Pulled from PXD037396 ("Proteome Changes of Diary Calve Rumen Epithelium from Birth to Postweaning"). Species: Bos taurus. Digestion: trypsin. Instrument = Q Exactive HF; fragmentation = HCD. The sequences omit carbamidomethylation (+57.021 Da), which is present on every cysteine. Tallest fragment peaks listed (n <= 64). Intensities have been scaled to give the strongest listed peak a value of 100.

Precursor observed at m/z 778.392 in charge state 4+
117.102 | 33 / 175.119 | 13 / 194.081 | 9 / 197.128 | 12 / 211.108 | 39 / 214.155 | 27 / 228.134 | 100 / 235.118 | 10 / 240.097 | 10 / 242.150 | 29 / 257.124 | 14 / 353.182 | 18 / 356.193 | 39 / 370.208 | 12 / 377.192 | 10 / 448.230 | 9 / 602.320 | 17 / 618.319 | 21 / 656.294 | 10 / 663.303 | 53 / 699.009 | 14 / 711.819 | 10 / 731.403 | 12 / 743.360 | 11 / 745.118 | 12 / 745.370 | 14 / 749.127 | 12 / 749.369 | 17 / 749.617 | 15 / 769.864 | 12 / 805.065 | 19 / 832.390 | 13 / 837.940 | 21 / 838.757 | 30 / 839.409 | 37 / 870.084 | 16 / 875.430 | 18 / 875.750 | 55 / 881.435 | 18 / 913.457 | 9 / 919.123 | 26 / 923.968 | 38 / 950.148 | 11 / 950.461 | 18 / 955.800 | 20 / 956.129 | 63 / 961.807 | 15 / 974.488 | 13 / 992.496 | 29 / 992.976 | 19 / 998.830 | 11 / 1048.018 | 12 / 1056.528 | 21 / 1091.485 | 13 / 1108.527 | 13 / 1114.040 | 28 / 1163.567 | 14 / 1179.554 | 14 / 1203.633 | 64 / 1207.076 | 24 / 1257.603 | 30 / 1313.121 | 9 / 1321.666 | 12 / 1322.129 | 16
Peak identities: 175.119: y1, 618.319: y5, 731.403: y6, 974.488: y8, 1203.633: y10, 602.320: y10 2+, 837.940: y14 2+, 923.968: y16 2+, 992.496: y17 2+, 1056.528: y18 2+, 1114.040: y19 2+, 1163.567: y20 2+, 1207.076: y21 2+, 805.065: y21 3+, 1257.603: y22 2+, 881.435: y23 3+, 919.123: y24 3+, 961.807: y25 3+, 228.134: b2, 356.193: b3, 1321.666: b12, 1048.018: y18-NH3 2+, 1313.121: y23-NH3 2+, 211.108: b2-NH3, 214.155: internal-QL-CO, 242.150: internal-QL, 257.124: internal-QQ, 370.208: internal-QQL
Best match: VQQLQTSVDQHGDSLRN(deam)TKNEISELNR
Match confidence: 90%
Theoretical neutral mass: 3109.5388 Da
Explained intensity: 52%
Backbone bonds with an ion: 17 of 26
Precursor neutral mass: 3109.539 Da